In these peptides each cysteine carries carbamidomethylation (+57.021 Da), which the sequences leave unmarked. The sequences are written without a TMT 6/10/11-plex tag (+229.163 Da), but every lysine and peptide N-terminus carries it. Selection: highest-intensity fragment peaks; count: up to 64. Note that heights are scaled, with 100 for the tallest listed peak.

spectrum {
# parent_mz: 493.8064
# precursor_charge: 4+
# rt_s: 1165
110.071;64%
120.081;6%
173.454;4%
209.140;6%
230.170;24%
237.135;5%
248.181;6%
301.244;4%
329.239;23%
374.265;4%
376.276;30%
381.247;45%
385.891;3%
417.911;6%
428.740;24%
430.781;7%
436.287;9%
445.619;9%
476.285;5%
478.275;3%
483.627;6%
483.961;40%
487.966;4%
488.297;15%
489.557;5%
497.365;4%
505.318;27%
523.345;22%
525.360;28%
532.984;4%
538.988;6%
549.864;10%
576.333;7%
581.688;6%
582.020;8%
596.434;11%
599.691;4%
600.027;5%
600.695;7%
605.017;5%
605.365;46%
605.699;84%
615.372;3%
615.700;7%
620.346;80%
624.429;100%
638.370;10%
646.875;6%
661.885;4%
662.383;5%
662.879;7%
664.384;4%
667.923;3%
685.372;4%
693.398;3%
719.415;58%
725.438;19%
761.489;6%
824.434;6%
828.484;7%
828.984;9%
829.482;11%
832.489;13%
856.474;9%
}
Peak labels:
376.28,y1
523.35,y2
638.37,y3
824.43,y5
693.40,y8++
667.92,b6++
445.62,b6+++
725.44,b7++
483.96,b7+++
532.98,b8+++
120.08,imm F
230.17,whole tag
Proposed peptides:
* KKGFGEDFK (prob. 95%)
Mods: only the fixed ones; Molecular formula: C81[13C]16H154N16[15N]4O22; Precursor mass error: +0.0 ppm; Intensity explained: 17%; Protein match: Beta-hexosaminidase subunit alpha (HEXA, P06865); Protein's organism: Homo sapiens; Order not fixed by the main ion series: K2-F4, G5-E6

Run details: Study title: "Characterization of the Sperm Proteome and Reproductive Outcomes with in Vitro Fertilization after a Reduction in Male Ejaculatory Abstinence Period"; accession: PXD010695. The analysed material came from Homo sapiens. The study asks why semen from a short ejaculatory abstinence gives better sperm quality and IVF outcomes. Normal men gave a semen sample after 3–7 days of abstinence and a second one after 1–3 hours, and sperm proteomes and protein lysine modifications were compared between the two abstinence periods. Sample conditions: material: sperm from semen; clinical group: normal. Cleaved with trypsin. For these measurements the instrument was Orbitrap Fusion and fragmentation was done by HCD.